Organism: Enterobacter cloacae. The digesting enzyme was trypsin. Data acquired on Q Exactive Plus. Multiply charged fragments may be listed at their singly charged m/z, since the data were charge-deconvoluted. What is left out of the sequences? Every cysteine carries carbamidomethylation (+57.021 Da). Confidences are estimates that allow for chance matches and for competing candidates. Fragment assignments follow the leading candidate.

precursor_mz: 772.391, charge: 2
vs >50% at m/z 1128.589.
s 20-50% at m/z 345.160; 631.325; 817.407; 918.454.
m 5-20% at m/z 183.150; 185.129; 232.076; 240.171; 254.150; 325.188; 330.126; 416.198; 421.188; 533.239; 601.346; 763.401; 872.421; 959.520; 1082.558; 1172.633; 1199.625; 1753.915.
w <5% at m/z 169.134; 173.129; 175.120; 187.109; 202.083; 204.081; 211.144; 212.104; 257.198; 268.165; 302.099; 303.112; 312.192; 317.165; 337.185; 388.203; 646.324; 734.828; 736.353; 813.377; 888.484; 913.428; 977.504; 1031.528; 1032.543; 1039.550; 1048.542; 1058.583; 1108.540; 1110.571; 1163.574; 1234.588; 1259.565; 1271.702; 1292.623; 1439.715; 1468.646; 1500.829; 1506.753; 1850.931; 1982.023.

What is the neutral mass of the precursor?
Subtract 1.00728 from the m/z and multiply the result by 2: 1542.767 Da.

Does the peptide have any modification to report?
No modifications to list.

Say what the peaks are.
mz,ion
421.188,y4
631.325,y6
817.407,y7
918.454,y8
1031.528,y9
1128.589,y10
1199.625,y11
185.129,b2
345.160,b3
416.198,b4
187.109,y2-NH3
1110.571,y10-H2O
317.165,a3
388.203,a4
183.150,internal-PI-CO
204.081,internal-AC-CO
211.144,internal-PI
232.076,internal-AC
268.165,internal-PIG
303.112,internal-ACA
312.192,internal-PIT

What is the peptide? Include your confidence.
IACAPITWPIGCGK
Probability: 99%

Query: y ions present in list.
y4, y6, y7, y8, y9, y10 and y11.

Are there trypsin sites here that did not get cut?
There are none.

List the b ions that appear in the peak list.
b2, b3 and b4.